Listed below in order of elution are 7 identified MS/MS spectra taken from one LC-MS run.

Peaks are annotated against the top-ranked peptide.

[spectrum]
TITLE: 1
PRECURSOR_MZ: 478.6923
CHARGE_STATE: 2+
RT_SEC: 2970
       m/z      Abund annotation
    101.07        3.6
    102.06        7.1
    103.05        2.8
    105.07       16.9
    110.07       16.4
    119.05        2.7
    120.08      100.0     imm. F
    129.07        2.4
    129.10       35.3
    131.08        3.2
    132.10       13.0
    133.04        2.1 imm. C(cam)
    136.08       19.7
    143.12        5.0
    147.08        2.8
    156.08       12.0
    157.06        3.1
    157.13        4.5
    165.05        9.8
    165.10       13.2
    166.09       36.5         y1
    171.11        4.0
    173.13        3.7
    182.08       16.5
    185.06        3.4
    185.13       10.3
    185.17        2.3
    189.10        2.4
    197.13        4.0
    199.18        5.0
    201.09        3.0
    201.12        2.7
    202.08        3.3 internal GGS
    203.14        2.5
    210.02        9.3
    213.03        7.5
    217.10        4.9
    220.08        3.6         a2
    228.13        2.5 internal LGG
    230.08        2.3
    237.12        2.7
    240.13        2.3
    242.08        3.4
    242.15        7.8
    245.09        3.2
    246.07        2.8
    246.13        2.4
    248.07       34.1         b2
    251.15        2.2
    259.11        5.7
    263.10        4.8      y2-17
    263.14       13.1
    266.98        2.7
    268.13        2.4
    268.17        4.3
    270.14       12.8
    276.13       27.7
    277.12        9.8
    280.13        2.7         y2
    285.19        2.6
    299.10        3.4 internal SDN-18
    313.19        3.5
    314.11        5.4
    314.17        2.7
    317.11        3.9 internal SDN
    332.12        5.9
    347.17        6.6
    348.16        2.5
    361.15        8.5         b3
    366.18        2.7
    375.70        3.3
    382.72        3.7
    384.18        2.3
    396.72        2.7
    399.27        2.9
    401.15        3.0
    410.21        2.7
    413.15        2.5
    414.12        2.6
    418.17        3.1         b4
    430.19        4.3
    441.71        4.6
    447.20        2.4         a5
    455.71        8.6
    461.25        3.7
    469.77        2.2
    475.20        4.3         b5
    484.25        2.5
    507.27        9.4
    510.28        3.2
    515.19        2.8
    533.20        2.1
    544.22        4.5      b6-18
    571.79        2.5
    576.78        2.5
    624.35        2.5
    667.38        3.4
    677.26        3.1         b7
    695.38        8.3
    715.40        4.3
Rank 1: SC(cam)LGGSDNF
Probability: 0.90

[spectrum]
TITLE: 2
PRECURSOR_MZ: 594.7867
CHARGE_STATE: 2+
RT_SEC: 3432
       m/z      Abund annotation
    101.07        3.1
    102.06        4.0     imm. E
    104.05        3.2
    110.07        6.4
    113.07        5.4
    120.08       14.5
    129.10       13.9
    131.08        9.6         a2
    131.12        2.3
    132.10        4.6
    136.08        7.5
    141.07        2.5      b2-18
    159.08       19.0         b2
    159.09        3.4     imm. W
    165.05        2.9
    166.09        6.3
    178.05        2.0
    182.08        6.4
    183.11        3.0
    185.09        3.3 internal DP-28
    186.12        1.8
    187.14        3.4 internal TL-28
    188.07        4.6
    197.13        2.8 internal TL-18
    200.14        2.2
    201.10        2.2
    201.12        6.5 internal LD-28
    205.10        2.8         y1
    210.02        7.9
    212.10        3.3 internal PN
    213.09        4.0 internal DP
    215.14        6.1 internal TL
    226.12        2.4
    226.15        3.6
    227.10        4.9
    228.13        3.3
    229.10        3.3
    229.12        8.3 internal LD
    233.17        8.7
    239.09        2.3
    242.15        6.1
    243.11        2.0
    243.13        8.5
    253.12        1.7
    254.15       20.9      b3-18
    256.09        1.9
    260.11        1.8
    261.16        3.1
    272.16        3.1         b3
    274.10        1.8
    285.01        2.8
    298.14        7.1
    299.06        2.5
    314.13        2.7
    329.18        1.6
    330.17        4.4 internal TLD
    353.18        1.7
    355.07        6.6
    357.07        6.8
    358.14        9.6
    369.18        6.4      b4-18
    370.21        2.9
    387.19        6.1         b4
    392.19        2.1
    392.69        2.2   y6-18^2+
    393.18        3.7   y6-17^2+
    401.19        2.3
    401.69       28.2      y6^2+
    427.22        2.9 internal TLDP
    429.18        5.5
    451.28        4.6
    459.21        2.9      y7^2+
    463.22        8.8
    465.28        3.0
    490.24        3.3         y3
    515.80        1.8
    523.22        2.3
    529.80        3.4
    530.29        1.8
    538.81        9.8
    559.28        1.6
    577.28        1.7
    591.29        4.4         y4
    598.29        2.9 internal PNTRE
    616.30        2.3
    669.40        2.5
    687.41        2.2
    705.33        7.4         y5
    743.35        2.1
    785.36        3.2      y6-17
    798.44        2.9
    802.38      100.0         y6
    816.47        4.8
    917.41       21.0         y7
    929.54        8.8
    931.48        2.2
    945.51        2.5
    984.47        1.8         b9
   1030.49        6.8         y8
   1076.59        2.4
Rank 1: GTLDPNTREW
Probability: 0.99

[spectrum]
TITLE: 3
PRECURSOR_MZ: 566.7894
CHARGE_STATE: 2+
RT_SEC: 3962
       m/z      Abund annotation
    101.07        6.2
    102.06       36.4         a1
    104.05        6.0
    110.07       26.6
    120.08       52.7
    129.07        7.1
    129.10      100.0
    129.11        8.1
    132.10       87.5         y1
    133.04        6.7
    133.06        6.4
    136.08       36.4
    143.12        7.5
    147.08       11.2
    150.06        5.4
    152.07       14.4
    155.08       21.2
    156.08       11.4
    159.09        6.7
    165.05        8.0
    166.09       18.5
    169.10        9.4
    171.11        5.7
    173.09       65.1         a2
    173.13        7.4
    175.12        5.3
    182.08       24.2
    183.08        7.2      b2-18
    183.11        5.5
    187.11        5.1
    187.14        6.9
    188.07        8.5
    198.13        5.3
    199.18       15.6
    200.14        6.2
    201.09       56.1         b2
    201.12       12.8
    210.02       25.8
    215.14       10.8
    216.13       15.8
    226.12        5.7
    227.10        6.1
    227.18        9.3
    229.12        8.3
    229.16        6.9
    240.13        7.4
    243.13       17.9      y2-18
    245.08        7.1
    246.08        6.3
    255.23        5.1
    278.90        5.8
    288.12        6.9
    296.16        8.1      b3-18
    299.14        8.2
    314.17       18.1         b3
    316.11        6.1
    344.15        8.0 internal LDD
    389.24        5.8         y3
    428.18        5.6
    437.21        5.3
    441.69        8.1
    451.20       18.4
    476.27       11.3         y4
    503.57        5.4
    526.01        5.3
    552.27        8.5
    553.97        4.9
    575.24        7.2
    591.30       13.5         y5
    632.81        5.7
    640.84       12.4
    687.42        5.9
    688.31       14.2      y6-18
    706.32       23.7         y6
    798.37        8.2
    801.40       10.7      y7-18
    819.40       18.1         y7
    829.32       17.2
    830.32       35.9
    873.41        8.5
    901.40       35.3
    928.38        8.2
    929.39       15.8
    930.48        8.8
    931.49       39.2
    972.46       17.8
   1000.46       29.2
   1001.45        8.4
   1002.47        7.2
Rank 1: EALLDDSKEL
Probability: 0.99

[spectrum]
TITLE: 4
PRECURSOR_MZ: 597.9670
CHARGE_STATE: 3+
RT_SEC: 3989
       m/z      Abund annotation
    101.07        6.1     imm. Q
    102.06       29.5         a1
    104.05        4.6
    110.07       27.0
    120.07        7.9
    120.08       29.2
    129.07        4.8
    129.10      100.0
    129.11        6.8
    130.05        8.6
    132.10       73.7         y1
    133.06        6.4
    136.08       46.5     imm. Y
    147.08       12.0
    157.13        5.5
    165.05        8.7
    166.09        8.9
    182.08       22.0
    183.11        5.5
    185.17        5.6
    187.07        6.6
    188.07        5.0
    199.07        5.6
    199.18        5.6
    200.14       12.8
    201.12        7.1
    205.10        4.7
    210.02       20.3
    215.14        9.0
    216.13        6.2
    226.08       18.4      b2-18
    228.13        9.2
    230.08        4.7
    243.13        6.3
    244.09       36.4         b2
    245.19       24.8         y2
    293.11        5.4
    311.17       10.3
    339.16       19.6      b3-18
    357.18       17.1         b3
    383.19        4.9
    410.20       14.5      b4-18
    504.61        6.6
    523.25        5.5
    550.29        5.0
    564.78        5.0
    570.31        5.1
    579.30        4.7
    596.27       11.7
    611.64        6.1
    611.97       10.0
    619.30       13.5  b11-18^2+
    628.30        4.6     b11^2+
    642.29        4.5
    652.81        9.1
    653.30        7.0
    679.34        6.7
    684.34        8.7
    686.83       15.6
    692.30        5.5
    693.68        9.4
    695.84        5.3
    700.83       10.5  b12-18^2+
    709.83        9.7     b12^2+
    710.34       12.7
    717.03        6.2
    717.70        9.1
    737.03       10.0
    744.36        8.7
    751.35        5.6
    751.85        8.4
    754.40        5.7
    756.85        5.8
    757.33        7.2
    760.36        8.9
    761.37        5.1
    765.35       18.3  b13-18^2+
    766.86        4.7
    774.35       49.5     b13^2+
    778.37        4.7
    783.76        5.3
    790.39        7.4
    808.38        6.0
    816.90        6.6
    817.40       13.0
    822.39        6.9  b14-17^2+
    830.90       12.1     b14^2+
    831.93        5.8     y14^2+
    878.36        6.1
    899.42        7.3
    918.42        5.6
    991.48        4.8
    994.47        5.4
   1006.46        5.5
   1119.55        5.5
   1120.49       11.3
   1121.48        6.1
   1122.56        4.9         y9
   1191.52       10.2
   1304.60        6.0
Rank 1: ENLANKADRDQYELL
Probability: 0.98

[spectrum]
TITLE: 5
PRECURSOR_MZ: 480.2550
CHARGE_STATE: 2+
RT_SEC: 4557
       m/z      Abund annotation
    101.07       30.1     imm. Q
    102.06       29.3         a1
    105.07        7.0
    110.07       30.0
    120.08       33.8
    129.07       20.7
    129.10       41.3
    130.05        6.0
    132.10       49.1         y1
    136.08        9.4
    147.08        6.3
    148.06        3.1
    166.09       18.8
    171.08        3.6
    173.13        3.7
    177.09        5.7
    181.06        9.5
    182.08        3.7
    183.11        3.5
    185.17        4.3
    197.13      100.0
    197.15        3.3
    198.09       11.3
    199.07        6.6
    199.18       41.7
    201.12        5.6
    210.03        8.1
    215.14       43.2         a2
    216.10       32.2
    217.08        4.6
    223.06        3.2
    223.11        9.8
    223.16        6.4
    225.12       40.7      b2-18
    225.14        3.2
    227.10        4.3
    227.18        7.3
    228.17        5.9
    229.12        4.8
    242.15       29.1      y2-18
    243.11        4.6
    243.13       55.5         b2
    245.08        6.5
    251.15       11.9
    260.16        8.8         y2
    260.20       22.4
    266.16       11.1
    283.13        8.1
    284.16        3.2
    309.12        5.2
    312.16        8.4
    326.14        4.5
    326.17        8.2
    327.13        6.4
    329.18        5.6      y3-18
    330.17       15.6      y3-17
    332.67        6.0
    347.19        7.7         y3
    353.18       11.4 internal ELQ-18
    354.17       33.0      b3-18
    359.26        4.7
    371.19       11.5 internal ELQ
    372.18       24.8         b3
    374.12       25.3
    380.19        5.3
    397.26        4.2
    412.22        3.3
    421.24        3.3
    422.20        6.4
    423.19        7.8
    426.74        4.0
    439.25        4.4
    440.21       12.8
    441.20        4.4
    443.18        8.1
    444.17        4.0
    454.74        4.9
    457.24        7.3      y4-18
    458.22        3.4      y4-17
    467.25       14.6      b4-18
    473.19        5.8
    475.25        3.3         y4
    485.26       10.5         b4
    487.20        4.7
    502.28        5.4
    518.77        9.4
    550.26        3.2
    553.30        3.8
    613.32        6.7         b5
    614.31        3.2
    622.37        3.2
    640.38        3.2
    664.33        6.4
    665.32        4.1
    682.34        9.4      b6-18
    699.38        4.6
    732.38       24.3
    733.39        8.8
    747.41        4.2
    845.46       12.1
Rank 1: EIELQSQL
Probability: 0.95

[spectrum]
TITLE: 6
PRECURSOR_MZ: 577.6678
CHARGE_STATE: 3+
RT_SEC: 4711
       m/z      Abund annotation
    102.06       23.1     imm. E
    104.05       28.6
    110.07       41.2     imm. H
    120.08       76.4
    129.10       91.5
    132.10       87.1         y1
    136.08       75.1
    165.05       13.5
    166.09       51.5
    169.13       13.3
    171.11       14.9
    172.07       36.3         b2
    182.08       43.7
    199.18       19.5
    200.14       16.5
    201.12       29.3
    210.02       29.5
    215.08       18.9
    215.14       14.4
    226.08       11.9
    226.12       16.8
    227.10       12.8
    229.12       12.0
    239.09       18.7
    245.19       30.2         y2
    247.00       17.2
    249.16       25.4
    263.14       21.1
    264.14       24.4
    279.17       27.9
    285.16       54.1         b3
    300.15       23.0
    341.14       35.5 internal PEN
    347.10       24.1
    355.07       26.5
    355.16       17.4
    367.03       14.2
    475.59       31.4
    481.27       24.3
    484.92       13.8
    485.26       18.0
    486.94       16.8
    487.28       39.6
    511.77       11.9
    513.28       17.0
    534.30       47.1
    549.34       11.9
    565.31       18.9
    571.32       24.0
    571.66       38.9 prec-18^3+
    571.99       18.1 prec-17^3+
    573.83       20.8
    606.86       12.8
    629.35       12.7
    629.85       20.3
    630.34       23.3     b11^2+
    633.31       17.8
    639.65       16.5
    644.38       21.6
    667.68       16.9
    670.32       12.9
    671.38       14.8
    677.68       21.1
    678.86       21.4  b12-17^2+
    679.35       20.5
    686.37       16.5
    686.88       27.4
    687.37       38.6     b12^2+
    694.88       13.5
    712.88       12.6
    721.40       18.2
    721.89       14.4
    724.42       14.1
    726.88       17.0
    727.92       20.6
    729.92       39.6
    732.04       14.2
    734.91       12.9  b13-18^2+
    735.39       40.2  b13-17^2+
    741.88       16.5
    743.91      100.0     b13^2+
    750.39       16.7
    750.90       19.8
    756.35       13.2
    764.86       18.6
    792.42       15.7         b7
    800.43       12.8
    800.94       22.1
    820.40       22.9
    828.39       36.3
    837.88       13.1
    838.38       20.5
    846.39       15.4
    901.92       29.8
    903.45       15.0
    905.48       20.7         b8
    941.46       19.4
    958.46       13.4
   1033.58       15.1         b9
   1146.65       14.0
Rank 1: NGIVHRDLKPENLLL
Probability: 0.98

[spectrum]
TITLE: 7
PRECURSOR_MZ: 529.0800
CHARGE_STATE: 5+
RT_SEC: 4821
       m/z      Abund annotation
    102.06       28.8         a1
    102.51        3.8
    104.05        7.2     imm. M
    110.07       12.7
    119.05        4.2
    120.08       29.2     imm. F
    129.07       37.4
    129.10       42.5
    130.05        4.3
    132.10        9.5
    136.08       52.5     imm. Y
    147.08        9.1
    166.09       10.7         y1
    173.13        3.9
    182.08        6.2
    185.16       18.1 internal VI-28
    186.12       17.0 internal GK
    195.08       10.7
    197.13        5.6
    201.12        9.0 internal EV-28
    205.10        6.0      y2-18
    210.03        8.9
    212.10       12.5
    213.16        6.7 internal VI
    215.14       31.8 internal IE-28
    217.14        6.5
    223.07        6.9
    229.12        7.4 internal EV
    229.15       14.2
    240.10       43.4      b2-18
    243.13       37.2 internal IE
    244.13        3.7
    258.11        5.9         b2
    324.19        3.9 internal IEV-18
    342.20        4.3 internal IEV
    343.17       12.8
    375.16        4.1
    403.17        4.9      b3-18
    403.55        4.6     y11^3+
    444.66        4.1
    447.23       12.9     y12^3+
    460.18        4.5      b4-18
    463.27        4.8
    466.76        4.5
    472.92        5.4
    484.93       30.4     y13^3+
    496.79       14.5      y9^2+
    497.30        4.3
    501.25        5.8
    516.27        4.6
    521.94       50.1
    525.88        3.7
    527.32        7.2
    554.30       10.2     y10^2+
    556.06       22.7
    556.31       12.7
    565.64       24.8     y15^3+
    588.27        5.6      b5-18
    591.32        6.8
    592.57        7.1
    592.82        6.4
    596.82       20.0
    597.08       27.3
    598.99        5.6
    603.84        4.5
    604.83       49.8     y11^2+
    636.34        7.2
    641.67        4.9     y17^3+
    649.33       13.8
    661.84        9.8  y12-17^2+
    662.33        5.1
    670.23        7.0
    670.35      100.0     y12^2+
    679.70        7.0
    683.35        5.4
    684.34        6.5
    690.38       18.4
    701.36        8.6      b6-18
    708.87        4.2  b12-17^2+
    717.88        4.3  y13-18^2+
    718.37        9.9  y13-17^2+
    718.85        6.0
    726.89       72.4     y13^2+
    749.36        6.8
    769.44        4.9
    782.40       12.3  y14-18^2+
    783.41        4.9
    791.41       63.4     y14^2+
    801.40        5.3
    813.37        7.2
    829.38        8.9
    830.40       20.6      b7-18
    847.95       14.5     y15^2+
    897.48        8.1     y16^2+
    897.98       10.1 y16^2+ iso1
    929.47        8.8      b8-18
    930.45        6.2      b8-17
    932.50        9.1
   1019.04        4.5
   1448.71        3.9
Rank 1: EQYGKIEVIEIMTDRGSGKKRGF
Probability: 0.98

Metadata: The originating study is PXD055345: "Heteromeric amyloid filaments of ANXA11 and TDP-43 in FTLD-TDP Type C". The biological source of the sample is Homo sapiens. Experimental condition: material: prefrontal cortex, sarkosyl-insoluble filament extract; clinical group: FTLD-TDP type C; extract: sarkosyl-insoluble, chymotrypsin digest; fraction: 1. Peptides were produced with chymotrypsin as the protease. Recorded with HCD fragmentation (instrument: Q Exactive Plus).